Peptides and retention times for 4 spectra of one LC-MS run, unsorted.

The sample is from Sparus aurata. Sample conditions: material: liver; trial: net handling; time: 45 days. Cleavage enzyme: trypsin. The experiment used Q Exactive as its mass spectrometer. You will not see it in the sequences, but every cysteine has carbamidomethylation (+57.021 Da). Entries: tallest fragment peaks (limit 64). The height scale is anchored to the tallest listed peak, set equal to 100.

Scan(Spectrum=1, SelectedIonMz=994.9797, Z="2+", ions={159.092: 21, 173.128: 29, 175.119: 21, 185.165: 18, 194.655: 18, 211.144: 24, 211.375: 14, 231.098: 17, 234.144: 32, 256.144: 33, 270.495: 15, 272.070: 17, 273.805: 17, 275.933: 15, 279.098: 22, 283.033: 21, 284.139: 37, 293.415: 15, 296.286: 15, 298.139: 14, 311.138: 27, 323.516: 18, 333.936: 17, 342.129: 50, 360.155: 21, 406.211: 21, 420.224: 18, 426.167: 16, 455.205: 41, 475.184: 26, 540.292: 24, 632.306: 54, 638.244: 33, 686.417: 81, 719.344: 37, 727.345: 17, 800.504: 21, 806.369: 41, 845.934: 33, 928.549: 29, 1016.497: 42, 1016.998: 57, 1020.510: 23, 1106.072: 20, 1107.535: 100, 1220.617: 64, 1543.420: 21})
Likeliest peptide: ETFDYLLSTLSSPECVK [99%]
Ions assigned: y3 (406.21); y5 (632.31); y6 (719.34); y7 (806.37); y9 (1020.51); y10 (1107.54); y11 (1220.62); b2 (231.10); b3-H2O (360.16); b4-H2O (475.18); b5-H2O (638.24); FDY internal (426.17)
Eluted at 141.2 min

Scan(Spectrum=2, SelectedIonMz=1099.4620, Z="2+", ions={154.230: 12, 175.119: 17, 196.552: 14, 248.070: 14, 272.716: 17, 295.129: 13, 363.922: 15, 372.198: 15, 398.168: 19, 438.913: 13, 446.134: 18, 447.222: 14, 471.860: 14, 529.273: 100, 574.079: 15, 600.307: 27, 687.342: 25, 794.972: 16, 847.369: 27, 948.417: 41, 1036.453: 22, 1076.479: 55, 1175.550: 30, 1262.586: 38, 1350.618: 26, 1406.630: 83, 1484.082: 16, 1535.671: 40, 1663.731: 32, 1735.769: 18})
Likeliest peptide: SCSEAGAEGSSVQTCSAPAGER [99%]
Ions assigned: y1 (175.12); y5 (529.27); y6 (600.31); y7 (687.34); y8 (847.37); y9 (948.42); y10 (1076.48); y11 (1175.55); y12 (1262.59); y14 (1406.63); y15 (1535.67); y17 (1663.73); b2 (248.07); b4-H2O (446.13)
Eluted at 25.4 min

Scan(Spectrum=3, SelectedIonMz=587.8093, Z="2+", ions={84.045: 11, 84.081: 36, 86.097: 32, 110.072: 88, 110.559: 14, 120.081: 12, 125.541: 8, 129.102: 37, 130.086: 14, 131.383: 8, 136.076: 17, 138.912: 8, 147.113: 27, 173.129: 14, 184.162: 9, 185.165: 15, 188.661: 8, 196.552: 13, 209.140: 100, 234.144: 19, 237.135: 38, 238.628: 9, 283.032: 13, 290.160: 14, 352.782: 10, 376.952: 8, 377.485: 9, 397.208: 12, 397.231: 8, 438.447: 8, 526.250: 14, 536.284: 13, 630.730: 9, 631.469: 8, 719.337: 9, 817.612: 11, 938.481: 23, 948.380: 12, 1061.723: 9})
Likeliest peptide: HVAEVLEYSK [99%]
Ions assigned: y1 (147.11); y2 (234.14); y3 (397.21); y4 (526.25); y8 (938.48); b2 (237.14); b5 (536.28); y1-H2O (129.10); y1-NH3 (130.09); b3-H2O (290.16); a2 (209.14); immonium E-H2O (84.05); immonium K-NH3 (84.08); immonium L/I (86.10); immonium H (110.07); immonium Y (136.08)
Eluted at 32.9 min

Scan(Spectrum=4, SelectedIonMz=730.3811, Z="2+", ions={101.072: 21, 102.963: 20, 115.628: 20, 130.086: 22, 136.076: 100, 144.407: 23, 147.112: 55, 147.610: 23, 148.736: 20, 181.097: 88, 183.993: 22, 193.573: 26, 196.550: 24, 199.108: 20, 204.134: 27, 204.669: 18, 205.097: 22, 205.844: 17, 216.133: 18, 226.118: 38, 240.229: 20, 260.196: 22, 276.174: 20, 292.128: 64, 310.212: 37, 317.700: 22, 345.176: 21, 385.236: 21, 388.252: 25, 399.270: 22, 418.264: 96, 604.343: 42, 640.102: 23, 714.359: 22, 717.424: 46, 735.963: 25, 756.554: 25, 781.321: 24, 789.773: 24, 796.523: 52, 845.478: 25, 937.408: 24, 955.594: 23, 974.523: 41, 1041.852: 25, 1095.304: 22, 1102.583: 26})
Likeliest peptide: GSVNQEQLWSALK [99%]
Ions assigned: y1 (147.11); y2 (260.20); y4 (418.26); y5 (604.34); y6 (717.42); y7 (845.48); y8 (974.52); y9 (1102.58); y1-NH3 (130.09); b3-H2O (226.12); a3 (216.13); immonium Q (101.07)
Eluted at 92.4 min